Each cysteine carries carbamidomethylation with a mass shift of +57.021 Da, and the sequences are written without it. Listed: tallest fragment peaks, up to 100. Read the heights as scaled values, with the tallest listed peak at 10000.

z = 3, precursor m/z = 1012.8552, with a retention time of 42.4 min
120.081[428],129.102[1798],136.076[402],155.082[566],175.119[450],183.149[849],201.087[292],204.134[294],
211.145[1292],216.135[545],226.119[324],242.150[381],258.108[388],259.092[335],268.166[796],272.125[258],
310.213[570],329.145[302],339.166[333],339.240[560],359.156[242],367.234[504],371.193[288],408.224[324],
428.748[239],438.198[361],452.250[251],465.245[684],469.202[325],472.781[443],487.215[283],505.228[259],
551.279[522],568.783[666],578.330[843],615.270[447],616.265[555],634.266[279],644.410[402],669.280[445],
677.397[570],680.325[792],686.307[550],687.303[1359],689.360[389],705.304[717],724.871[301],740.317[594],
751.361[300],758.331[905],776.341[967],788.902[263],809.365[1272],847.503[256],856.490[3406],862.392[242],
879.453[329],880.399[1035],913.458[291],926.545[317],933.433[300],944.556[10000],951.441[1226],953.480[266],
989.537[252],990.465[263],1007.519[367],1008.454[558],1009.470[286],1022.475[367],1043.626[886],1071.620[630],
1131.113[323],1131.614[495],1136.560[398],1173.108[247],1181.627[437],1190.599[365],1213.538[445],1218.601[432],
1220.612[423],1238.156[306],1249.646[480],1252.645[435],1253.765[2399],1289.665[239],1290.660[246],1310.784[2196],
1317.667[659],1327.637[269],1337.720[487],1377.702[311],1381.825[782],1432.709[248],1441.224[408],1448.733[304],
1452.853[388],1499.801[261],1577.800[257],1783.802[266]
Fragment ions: 204.134 y2, 408.224 y4, 465.245 y5, 578.330 y6, 677.397 y7, 847.503 y9, 944.556 y10, 472.781 y10++, 1043.626 y11, 1253.765 y13, 1310.784 y14, 1381.825 y15, 1452.853 y16, 1131.113 y24++, 505.228 b6, 634.266 b7, 705.304 b8, 776.341 b9, 1213.538 b14, 1783.802 b20, 129.102 y1-H2O, 258.108 b3-H2O, 329.145 b4-H2O, 487.215 b6-H2O, 758.331 b9-H2O, 155.082 internal-GP, 183.149 internal-PL-CO, 201.087 internal-AE, 211.145 internal-PL, 226.119 internal-GPA, 259.092 internal-EE, 268.166 internal-GPL, 272.125 internal-AEA, 310.213 internal-PLV, 359.156 internal-ASAE, 367.234 internal-GPLV, 438.198 internal-PDGPA, 551.279 internal-PDGPAL, 120.081 Imm-F, 1131.614 y24++ iso1
Putative IDs:
- STSASAEAAPDGPALEEAAGPLVPGLVLGGFGK 99%
Modified residues: none
Calculated monoisotopic mass: 3035.5451 Da
Precursor error: -0.5 ppm
Intensity explained: 54%
Bond coverage: 17 of 32
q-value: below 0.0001
Source protein: ATP-dependent RNA helicase DDX51 (DDX51, Q8N8A6)
Location: 136-168
Further peaks fit a co-eluting peptide: KLHEEEIQELQAQIQEQHVQIDVDVSKPDLTAALR (4+, m/z 1013.53): 175.119 y1, 644.410 y6, 856.490 y8, 879.453 b7, 1007.519 b8, 1071.620 y10, 1136.560 b9, 1249.646 b10, 1377.702 b11, 1448.733 b12, 1499.801 y14

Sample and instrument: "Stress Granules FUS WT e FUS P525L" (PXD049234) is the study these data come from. The sample is from Homo sapiens. Conditions of this sample: material: stress granule immunoprecipitate; genotype: FUS wild type; treatment: anti-GFP pull-down (GFP-G3BP1); stress: sodium arsenite 0.5 mM. Proteins were subjected to digestion with trypsin. Spectra were recorded on Orbitrap Exploris 480 using HCD fragmentation.